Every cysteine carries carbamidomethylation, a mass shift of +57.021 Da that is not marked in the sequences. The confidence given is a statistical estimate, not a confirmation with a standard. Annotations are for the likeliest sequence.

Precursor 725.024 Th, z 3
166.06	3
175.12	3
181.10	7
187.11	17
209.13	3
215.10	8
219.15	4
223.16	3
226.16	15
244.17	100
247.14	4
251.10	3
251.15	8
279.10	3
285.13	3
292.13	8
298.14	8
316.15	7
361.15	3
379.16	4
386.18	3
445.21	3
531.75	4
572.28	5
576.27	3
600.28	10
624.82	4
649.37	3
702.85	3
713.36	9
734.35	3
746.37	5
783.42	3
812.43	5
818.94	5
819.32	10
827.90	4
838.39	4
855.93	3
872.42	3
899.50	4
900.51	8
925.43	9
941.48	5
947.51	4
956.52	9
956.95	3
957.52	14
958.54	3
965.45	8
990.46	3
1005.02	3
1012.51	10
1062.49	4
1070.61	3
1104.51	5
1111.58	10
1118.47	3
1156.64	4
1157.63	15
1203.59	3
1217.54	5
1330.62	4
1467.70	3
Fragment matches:
244.17,y2 +PK
838.39,y8
925.43,y9 +S
1062.49,y10 +H
531.75,y10^2
855.93,y16^2
215.10,b2 +DV
316.15,b3 +T
600.28,b5 +FH
713.36,b6 +L
812.43,b7 +V
941.48,b8 +E
1012.51,b9 +A
1111.58,b10 +V
624.82,b11^2 +H
872.42,b16^2
965.45,b18^2 +AD
226.16,y2-H2O
572.28,y11-H2O^2
298.14,b3-H2O
445.21,b4-H2O
702.85,b13-H2O^2
746.37,b14-H2O^2
827.90,b15-H2O^2
187.11,a2
223.16,int HL-CO
251.10,int SY
251.15,int HL
285.13,int FH
386.18,int TFH
First choice: DVTFHLVEAVHSSSYAADPK 99%
Theoretical neutral mass: 2172.0487 Da
Explained intensity: 64%
Cleavages seen: 13 of 19
Stretches of unproven order: D1-V2, S13-A16, A17-D18, P19-K20

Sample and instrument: The material is from Myxococcus xanthus DK 1622. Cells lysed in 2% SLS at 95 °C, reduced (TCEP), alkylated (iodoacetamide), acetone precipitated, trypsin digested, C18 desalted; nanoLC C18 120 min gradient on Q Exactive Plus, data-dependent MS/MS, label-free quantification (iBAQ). Conditions of this sample: strain: DK1622 derivative. Digest: trypsin.